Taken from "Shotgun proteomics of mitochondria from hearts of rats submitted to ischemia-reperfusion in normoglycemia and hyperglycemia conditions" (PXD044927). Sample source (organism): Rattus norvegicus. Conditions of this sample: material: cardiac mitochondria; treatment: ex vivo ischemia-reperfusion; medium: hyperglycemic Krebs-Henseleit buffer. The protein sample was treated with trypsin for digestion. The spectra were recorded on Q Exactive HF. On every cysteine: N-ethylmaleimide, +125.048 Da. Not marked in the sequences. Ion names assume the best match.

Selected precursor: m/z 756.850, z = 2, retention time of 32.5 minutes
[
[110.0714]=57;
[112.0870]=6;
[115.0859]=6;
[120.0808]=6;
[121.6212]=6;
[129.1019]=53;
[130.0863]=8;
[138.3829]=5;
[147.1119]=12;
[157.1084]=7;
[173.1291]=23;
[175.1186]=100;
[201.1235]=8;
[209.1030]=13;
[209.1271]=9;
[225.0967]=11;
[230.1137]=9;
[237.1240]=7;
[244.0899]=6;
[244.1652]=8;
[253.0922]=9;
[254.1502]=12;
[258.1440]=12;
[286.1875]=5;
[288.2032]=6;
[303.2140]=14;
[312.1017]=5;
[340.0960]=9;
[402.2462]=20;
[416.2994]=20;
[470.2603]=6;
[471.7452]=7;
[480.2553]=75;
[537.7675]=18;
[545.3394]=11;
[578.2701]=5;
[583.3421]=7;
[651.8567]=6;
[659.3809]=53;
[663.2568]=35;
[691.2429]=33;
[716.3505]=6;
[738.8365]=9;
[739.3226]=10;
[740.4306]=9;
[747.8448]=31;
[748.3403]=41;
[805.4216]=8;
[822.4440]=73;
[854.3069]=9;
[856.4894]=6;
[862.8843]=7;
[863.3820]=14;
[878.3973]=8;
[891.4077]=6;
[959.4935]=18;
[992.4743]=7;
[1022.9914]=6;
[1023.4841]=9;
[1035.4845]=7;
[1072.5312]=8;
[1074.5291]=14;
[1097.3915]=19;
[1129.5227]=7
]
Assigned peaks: 175.1186 is y1, 303.2140 is y2, 416.2994 is y3, 545.3394 is y4, 659.3809 is y5, 822.4440 is y6, 959.4935 is y7, 480.2553 is y7^2, 1074.5291 is y8, 537.7675 is y8^2, 340.0960 is b2, 691.2429 is b5, 854.3069 is b6, 1097.3915 is b8, 157.1084 is y1-H2O, 286.1875 is y2-NH3, 805.4216 is y6-NH3, 471.7452 is y7-NH3^2, 312.1017 is a2, 663.2568 is a5, 747.8448 is precursor-H2O^2, 748.3403 is precursor-NH3^2, 225.0967 is DH-CO internal, 244.0899 is NE internal, 253.0922 is DH internal, 110.0714 is Imm-H, 112.0870 is Imm-R-NH3
Suggested sequence: [Gln->pyro-Glu]-QCVDHYNEIKR [99%]
Modified residues: cyclisation to pyroglutamate on the N-terminus | Molecular formula: C65H97N19O21S | Intensity explained: 65% | Cleavages seen: 9 of 10